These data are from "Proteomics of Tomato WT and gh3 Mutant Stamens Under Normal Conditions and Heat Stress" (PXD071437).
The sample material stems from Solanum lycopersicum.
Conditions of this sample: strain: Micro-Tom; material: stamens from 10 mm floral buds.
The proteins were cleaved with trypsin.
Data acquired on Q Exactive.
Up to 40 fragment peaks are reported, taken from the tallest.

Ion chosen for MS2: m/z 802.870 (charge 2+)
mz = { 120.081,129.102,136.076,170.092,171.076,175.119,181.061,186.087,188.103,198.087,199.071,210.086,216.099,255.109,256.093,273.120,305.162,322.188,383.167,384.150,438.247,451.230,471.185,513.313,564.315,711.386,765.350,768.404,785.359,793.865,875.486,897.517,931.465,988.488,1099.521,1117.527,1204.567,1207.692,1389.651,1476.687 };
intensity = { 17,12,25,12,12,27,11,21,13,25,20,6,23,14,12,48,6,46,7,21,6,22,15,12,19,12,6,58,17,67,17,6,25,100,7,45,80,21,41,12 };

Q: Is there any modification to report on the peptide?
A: No.

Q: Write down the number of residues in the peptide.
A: Residue count: 14.

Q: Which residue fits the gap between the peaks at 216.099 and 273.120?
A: Taking the difference yields 57.021, in agreement with glycine (G), residue mass 57.021.

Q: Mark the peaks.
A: 120.081 [imm. F], 136.076 [imm. Y], 175.119 [y1], 186.087 [int(GQ)], 188.103 [a2], 198.087 [b2-H2O], 199.071 [b2-NH3], 216.099 [b2], 255.109 [b3-H2O], 256.093 [b3-NH3], 273.120 [b3], 305.162 [y2-NH3], 322.188 [y2], 383.167 [b4-H2O], 384.150 [b4-NH3], 451.230 [y3], 471.185 [b5-NH3], 564.315 [y4], 711.386 [y5], 768.404 [y6], 793.865 [prec-H2O++], 931.465 [y7], 988.488 [y8], 1099.521 [y9-H2O], 1117.527 [y9], 1204.567 [y10], 1389.651 [y12], 1476.687 [y13]

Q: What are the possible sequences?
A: QSGQSEGYGFLEFR [99%]